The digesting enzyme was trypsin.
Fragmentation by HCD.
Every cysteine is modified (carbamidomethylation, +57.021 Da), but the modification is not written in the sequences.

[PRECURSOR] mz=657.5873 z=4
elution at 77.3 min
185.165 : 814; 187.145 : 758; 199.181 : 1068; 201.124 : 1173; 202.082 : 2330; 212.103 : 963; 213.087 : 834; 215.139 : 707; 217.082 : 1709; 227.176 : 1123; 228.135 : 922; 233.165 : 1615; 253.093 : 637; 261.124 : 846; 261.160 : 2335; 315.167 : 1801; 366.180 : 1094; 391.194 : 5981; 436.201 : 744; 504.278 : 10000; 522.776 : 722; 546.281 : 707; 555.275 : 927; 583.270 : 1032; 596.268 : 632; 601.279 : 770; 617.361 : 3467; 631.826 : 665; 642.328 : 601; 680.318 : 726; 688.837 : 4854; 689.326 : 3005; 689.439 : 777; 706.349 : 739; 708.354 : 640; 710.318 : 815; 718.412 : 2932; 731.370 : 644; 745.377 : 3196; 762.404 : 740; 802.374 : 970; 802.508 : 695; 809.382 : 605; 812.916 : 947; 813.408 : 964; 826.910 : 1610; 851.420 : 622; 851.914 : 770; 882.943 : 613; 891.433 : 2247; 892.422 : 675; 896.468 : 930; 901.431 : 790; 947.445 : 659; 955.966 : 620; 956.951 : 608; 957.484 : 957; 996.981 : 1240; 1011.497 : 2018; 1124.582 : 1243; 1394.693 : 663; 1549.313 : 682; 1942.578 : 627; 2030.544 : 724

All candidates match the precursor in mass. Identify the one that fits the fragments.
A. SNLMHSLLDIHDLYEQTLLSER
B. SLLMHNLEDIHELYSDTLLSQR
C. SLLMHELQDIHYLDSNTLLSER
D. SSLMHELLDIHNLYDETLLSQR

A fits best. Matched b and y ions stand at 14 for A, 3 for B, 5 for C and 2 for D.

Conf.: very strong, 99%
Ions assigned:
187.145  int(TL-28)
199.181  int(LL-28)
201.124  int(SL)
202.082  b2
215.139  int(TL)
217.082  int(SE)
227.176  int(LL)
228.135  int(NL)
253.093  int(HD)
315.167  b3
366.180  int(DIH)
391.194  y3
504.278  y4
555.275  a5
583.270  b5
617.361  y5
680.318  b12-17(2+)
688.837  b12(2+)
718.412  y6
745.377  b13(2+)
826.910  b14(2+)
891.433  b15(2+)
896.468  b8
996.981  b17-18(2+)
1011.497  b9
1124.582  b10